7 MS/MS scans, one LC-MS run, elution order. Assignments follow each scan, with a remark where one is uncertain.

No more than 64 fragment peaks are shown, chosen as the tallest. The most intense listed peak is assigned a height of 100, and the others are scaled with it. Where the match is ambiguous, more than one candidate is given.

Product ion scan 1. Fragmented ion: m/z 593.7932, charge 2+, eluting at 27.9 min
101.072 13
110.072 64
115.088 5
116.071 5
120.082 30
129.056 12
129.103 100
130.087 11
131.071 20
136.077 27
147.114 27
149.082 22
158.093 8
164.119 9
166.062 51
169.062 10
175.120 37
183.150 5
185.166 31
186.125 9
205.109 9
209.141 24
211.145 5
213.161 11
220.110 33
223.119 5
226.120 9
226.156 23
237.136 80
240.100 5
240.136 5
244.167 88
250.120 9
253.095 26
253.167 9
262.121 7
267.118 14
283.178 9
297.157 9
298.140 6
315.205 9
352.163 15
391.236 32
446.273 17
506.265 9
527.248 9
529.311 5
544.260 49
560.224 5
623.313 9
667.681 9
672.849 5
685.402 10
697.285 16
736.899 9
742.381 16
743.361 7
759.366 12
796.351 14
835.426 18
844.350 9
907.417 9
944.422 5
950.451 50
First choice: VHDSLEDFPK [confident, 99%]
Mods: none
Calculated monoisotopic mass: 1185.5666 Da
Bonds covered: 7 of 9
From protein: Trans-acting T-cell-specific transcription factor GATA-3 (GATA3, P23771)
Taxon: Homo sapiens
Precursor neutral mass: 1185.572 Da
Matched peaks:
101.072 13 n/a
110.072 64 imm H
115.088 5 n/a
116.071 5 n/a
120.082 30 imm F
129.056 12 n/a
129.103 100 y1-H2O+
130.087 11 y1-NH3+
131.071 20 n/a
136.077 27 n/a
147.114 27 y1+
149.082 22 n/a
158.093 8 n/a
164.119 9 n/a
166.062 51 n/a
169.062 10 n/a
175.120 37 n/a
183.150 5 n/a
185.166 31 n/a
186.125 9 n/a
205.109 9 n/a
209.141 24 a2+
211.145 5 n/a
213.161 11 n/a
220.110 33 n/a
223.119 5 n/a
226.120 9 n/a
226.156 23 y2-H2O+
237.136 80 b2+
240.100 5 n/a
240.136 5 n/a
244.167 88 y2+
250.120 9 n/a
253.095 26 int(HD)
253.167 9 n/a
262.121 7 n/a
267.118 14 n/a
283.178 9 n/a
297.157 9 n/a
298.140 6 n/a
315.205 9 n/a
352.163 15 b3+
391.236 32 y3+
446.273 17 n/a
506.265 9 y4+
527.248 9 n/a
529.311 5 n/a
544.260 49 y9++
560.224 5 n/a
623.313 9 n/a
667.681 9 n/a
672.849 5 n/a
685.402 10 n/a
697.285 16 n/a
736.899 9 n/a
742.381 16 n/a
743.361 7 n/a
759.366 12 n/a
796.351 14 b7+
835.426 18 y7+
844.350 9 n/a
907.417 9 n/a
944.422 5 n/a
950.451 50 y8+

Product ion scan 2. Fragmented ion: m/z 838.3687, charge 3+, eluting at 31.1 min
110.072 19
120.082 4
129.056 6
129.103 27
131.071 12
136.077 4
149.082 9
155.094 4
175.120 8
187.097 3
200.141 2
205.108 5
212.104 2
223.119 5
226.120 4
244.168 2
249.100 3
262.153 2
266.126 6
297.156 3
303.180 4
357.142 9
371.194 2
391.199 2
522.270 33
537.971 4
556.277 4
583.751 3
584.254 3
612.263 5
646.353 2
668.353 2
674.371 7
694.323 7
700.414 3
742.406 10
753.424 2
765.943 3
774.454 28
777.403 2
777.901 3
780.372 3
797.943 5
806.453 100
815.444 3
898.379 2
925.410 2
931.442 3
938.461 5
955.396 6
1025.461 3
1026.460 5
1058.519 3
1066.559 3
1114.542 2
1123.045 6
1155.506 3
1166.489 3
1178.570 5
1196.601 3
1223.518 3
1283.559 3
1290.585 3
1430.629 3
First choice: KAPGSDPFMSSGQGPNGGM[Oxidation]GDPYSR [fairly confident, 90%]
Mods: oxidation on M19
Calculated monoisotopic mass: 2512.0747 Da
Bonds covered: 11 of 24
From protein: AT-rich interactive domain-containing protein 1A (ARID1A, O14497)
Taxon: Homo sapiens
Precursor neutral mass: 2512.084 Da
Matched peaks:
110.072 19 n/a
120.082 4 imm F
129.056 6 n/a
129.103 27 n/a
131.071 12 n/a
136.077 4 imm Y
149.082 9 n/a
155.094 4 n/a
175.120 8 y1+
187.097 3 n/a
200.141 2 b2+
205.108 5 n/a
212.104 2 n/a
223.119 5 n/a
226.120 4 int(APG)
244.168 2 n/a
249.100 3 n/a
262.153 2 y2+
266.126 6 n/a
297.156 3 n/a
303.180 4 n/a
357.142 9 int(PGSD)
371.194 2 n/a
391.199 2 n/a
522.270 33 y4+
537.971 4 n/a
556.277 4 b6+
583.751 3 y11++
584.254 3 y11++ 13C
612.263 5 y12++
646.353 2 n/a
668.353 2 n/a
674.371 7 n/a
694.323 7 y6+
700.414 3 n/a
742.406 10 n/a
753.424 2 n/a
765.943 3 n/a
774.454 28 n/a
777.403 2 n/a
777.901 3 n/a
780.372 3 n/a
797.943 5 n/a
806.453 100 n/a
815.444 3 n/a
898.379 2 y8+
925.410 2 n/a
931.442 3 b9+
938.461 5 n/a
955.396 6 y9+
1025.461 3 n/a
1026.460 5 n/a
1058.519 3 n/a
1066.559 3 n/a
1114.542 2 n/a
1123.045 6 n/a
1155.506 3 n/a
1166.489 3 y11+
1178.570 5 n/a
1196.601 3 n/a
1223.518 3 y12+
1283.559 3 n/a
1290.585 3 b13+
1430.629 3 n/a

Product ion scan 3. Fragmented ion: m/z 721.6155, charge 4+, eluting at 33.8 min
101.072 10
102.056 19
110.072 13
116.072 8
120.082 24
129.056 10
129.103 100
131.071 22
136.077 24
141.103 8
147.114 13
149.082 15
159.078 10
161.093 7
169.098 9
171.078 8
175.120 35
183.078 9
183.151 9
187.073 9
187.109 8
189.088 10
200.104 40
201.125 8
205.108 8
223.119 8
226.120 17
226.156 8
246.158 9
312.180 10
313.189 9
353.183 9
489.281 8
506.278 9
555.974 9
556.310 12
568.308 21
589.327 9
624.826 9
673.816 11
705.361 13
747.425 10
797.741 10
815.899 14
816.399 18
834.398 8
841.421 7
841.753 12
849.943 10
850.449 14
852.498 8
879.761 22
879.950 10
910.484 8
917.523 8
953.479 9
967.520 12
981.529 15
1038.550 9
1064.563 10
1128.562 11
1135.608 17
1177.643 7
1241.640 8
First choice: KQGEVSKAASADSTTEGTPADGFTVLSTK [tentative, 60%]
Precursor neutral mass: 2882.433 Da
Matched peaks:
101.072 10 imm Q
102.056 19 imm E
110.072 13 n/a
116.072 8 y2-NH3++
120.082 24 imm F
129.056 10 n/a
129.103 100 y1-H2O+
131.071 22 n/a
136.077 24 n/a
141.103 8 n/a
147.114 13 y1+
149.082 15 b3-NH3++
159.078 10 n/a
161.093 7 n/a
169.098 9 n/a
171.078 8 n/a
175.120 35 n/a
183.078 9 n/a
183.151 9 n/a
187.073 9 n/a
187.109 8 n/a
189.088 10 n/a
200.104 40 n/a
201.125 8 n/a
205.108 8 n/a
223.119 8 n/a
226.120 17 n/a
226.156 8 n/a
246.158 9 n/a
312.180 10 n/a
313.189 9 n/a
353.183 9 n/a
489.281 8 n/a
506.278 9 n/a
555.974 9 n/a
556.310 12 n/a
568.308 21 y11++
589.327 9 n/a
624.826 9 n/a
673.816 11 n/a
705.361 13 n/a
747.425 10 n/a
797.741 10 n/a
815.899 14 n/a
816.399 18 n/a
834.398 8 n/a
841.421 7 n/a
841.753 12 n/a
849.943 10 n/a
850.449 14 n/a
852.498 8 y8+
879.761 22 n/a
879.950 10 n/a
910.484 8 n/a
917.523 8 n/a
953.479 9 n/a
967.520 12 y9+
981.529 15 n/a
1038.550 9 y10+
1064.563 10 n/a
1128.562 11 n/a
1135.608 17 y11+
1177.643 7 n/a
1241.640 8 n/a

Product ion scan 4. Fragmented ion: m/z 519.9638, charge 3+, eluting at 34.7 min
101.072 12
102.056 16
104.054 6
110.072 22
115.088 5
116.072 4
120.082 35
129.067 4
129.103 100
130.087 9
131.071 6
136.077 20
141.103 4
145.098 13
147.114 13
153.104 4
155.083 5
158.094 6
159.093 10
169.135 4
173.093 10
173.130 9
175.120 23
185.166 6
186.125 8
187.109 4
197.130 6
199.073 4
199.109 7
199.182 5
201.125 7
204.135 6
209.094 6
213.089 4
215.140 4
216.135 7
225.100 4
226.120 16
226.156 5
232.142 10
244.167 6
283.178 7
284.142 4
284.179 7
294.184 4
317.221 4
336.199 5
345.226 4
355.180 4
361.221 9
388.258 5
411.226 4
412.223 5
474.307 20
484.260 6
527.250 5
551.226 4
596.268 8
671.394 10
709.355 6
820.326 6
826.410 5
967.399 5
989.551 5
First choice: KLVTTEQSPWALGK [fairly confident, 90%]
Mods: none
Calculated monoisotopic mass: 1556.8562 Da
Bonds covered: 5 of 13
From protein: Histone-lysine N-methyltransferase, H3 lysine-36 specific (NSD1, Q96L73)
Taxon: Homo sapiens
Precursor neutral mass: 1556.870 Da
Matched peaks:
101.072 12 imm Q
102.056 16 imm E
104.054 6 n/a
110.072 22 n/a
115.088 5 n/a
116.072 4 n/a
120.082 35 n/a
129.067 4 n/a
129.103 100 y1-H2O+
130.087 9 y1-NH3+
131.071 6 n/a
136.077 20 n/a
141.103 4 n/a
145.098 13 n/a
147.114 13 y1+
153.104 4 n/a
155.083 5 n/a
158.094 6 n/a
159.093 10 imm W
169.135 4 n/a
173.093 10 n/a
173.130 9 n/a
175.120 23 n/a
185.166 6 n/a
186.125 8 y2-H2O+
187.109 4 y2-NH3+
197.130 6 n/a
199.073 4 n/a
199.109 7 n/a
199.182 5 n/a
201.125 7 n/a
204.135 6 y2+
209.094 6 n/a
213.089 4 n/a
215.140 4 n/a
216.135 7 n/a
225.100 4 n/a
226.120 16 n/a
226.156 5 n/a
232.142 10 n/a
244.167 6 n/a
283.178 7 n/a
284.142 4 n/a
284.179 7 n/a
294.184 4 n/a
317.221 4 y3+
336.199 5 y6++
345.226 4 n/a
355.180 4 n/a
361.221 9 n/a
388.258 5 y4+
411.226 4 n/a
412.223 5 n/a
474.307 20 n/a
484.260 6 b9-NH3++
527.250 5 n/a
551.226 4 n/a
596.268 8 n/a
671.394 10 y6+
709.355 6 n/a
820.326 6 n/a
826.410 5 n/a
967.399 5 n/a
989.551 5 n/a

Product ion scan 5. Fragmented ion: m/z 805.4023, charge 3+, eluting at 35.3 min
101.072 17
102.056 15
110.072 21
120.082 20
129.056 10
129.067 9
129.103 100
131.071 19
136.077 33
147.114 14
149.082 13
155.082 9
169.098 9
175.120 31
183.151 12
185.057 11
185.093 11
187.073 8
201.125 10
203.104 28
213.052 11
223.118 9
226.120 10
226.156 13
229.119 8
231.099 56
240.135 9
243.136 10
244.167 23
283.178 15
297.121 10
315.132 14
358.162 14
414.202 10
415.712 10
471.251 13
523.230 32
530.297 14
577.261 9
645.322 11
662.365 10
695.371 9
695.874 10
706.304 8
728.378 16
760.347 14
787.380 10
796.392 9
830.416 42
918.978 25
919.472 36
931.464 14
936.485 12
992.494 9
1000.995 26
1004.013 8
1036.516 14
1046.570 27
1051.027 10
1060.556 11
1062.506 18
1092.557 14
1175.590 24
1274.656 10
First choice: TELSM[Oxidation]PIQSHVIMTPQSQSAGR [fairly confident, 90%]
Mods: oxidation on M5
Calculated monoisotopic mass: 2413.1730 Da
Bonds covered: 9 of 21
From protein: Cyclic AMP-dependent transcription factor ATF-7 (ATF7, P17544)
Taxon: Homo sapiens
Precursor neutral mass: 2413.185 Da
Matched peaks:
101.072 17 imm Q
102.056 15 imm E
110.072 21 imm H
120.082 20 n/a
129.056 10 n/a
129.067 9 n/a
129.103 100 n/a
131.071 19 n/a
136.077 33 n/a
147.114 14 n/a
149.082 13 n/a
155.082 9 n/a
169.098 9 n/a
175.120 31 y1+
183.151 12 n/a
185.057 11 n/a
185.093 11 n/a
187.073 8 n/a
201.125 10 n/a
203.104 28 a2+
213.052 11 n/a
223.118 9 n/a
226.120 10 n/a
226.156 13 n/a
229.119 8 n/a
231.099 56 b2+
240.135 9 n/a
243.136 10 n/a
244.167 23 n/a
283.178 15 n/a
297.121 10 n/a
315.132 14 n/a
358.162 14 n/a
414.202 10 int(TPQS)
415.712 10 y8++
471.251 13 n/a
523.230 32 n/a
530.297 14 n/a
577.261 9 n/a
645.322 11 n/a
662.365 10 int(PIQSHV)
695.371 9 n/a
695.874 10 n/a
706.304 8 n/a
728.378 16 n/a
760.347 14 n/a
787.380 10 n/a
796.392 9 n/a
830.416 42 y8+
918.978 25 y17++
919.472 36 y17++ 13C
931.464 14 y9+
936.485 12 n/a
992.494 9 y18++
1000.995 26 n/a
1004.013 8 n/a
1036.516 14 n/a
1046.570 27 n/a
1051.027 10 n/a
1060.556 11 y20-CH4SO++
1062.506 18 y10+
1092.557 14 y20++
1175.590 24 y11+
1274.656 10 y12+

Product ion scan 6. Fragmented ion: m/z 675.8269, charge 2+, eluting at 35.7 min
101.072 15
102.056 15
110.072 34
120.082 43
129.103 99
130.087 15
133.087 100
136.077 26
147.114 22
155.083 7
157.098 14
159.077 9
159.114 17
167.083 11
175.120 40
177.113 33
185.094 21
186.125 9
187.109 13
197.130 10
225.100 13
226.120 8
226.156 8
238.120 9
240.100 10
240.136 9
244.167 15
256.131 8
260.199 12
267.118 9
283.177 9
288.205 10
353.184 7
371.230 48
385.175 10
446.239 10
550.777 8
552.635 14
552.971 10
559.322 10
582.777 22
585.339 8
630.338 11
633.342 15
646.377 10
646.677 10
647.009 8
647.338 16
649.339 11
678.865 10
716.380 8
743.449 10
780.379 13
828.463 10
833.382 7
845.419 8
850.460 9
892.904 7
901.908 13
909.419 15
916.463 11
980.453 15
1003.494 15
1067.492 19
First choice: VSPSAEM[Oxidation]VMIDR [tentative, 60%]; else VSPSAEMVM[Oxidation]IDR [tentative, 40%]
Same sequence; the site is what is uncertain.
From protein: BRD4-interacting chromatin-remodeling complex-associated protein (BICRA, Q9NZM4)
Taxon: Homo sapiens
Precursor neutral mass: 1349.639 Da
Matched peaks (first sequence):
101.072 15 n/a
102.056 15 imm E
110.072 34 n/a
120.082 43 n/a
129.103 99 n/a
130.087 15 n/a
133.087 100 n/a
136.077 26 n/a
147.114 22 n/a
155.083 7 n/a
157.098 14 n/a
159.077 9 n/a
159.114 17 a2+
167.083 11 n/a
175.120 40 y1+
177.113 33 n/a
185.094 21 n/a
186.125 9 n/a
187.109 13 b2+
197.130 10 n/a
225.100 13 n/a
226.120 8 n/a
226.156 8 n/a
238.120 9 n/a
240.100 10 n/a
240.136 9 n/a
244.167 15 n/a
256.131 8 n/a
260.199 12 n/a
267.118 9 n/a
283.177 9 n/a
288.205 10 n/a
353.184 7 b4-H2O+
371.230 48 n/a
385.175 10 n/a
446.239 10 n/a
550.777 8 y10-CH4SO++
552.635 14 n/a
552.971 10 n/a
559.322 10 n/a
582.777 22 y10++
585.339 8 n/a
630.338 11 n/a
633.342 15 y5+
646.377 10 n/a
646.677 10 n/a
647.009 8 n/a
647.338 16 n/a
649.339 11 n/a
678.865 10 n/a
716.380 8 y6-CH4SO+
743.449 10 n/a
780.379 13 y6+
828.463 10 n/a
833.382 7 n/a
845.419 8 y7-CH4SO+
850.460 9 n/a
892.904 7 n/a
901.908 13 n/a
909.419 15 y7+
916.463 11 y8-CH4SO+
980.453 15 y8+
1003.494 15 y9-CH4SO+
1067.492 19 y9+

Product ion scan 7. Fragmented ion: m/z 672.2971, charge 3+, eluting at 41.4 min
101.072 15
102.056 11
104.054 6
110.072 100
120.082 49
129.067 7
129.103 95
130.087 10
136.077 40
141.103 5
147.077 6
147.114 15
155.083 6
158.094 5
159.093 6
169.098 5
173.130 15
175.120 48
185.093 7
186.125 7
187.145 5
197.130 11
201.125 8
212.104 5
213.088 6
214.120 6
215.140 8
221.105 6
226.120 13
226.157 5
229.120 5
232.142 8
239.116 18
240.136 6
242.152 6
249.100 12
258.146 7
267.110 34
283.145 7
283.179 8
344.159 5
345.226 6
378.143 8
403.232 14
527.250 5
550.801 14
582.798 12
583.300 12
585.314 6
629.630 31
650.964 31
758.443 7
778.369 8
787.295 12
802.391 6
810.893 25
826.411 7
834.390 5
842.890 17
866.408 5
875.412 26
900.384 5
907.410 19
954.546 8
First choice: HEEEFDLFM[Oxidation]RM[Oxidation]DLDR [fairly confident, 90%]
Mods: oxidation on M9 and oxidation on M11
Calculated monoisotopic mass: 2013.8561 Da
Bonds covered: 5 of 14
From protein: SWI/SNF-related matrix-associated actin-dependent regulator of chromatin subfamily A member 4 (SMARCA4, P51532)
Taxon: Homo sapiens
Precursor neutral mass: 2013.869 Da
Matched peaks:
101.072 15 n/a
102.056 11 imm E
104.054 6 imm M
110.072 100 imm H
120.082 49 imm F
129.067 7 n/a
129.103 95 n/a
130.087 10 n/a
136.077 40 n/a
141.103 5 n/a
147.077 6 n/a
147.114 15 n/a
155.083 6 n/a
158.094 5 y1-NH3+
159.093 6 n/a
169.098 5 n/a
173.130 15 n/a
175.120 48 y1+
185.093 7 n/a
186.125 7 n/a
187.145 5 n/a
197.130 11 n/a
201.125 8 n/a
212.104 5 n/a
213.088 6 n/a
214.120 6 n/a
215.140 8 n/a
221.105 6 n/a
226.120 13 n/a
226.157 5 n/a
229.120 5 n/a
232.142 8 n/a
239.116 18 a2+
240.136 6 n/a
242.152 6 n/a
249.100 12 b2-H2O+
258.146 7 n/a
267.110 34 b2+
283.145 7 n/a
283.179 8 n/a
344.159 5 n/a
345.226 6 n/a
378.143 8 b3-H2O+
403.232 14 y3+
527.250 5 n/a
550.801 14 n/a
582.798 12 n/a
583.300 12 n/a
585.314 6 n/a
629.630 31 n/a
650.964 31 parent-CH4SO+++
758.443 7 n/a
778.369 8 n/a
787.295 12 b6+
802.391 6 n/a
810.893 25 n/a
826.411 7 n/a
834.390 5 n/a
842.890 17 n/a
866.408 5 n/a
875.412 26 n/a
900.384 5 b7+
907.410 19 n/a
954.546 8 n/a

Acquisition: The material is from Homo sapiens. DSG and formaldehyde double crosslinking, chromatin isolation, antibody immunoprecipitation with Protein A Dynabeads, on-bead trypsin digestion, C18 cleanup; non-quantitative runs on Q Exactive HF with data-dependent top-10 HCD MS2. Experimental condition: treatment: BRG1 immunoprecipitation; extract: chromatin-bound proteins (RIME); method: Q Exactive HF, data-dependent MS2, label-free. Proteolytic enzyme: trypsin. Fragmentation | HCD.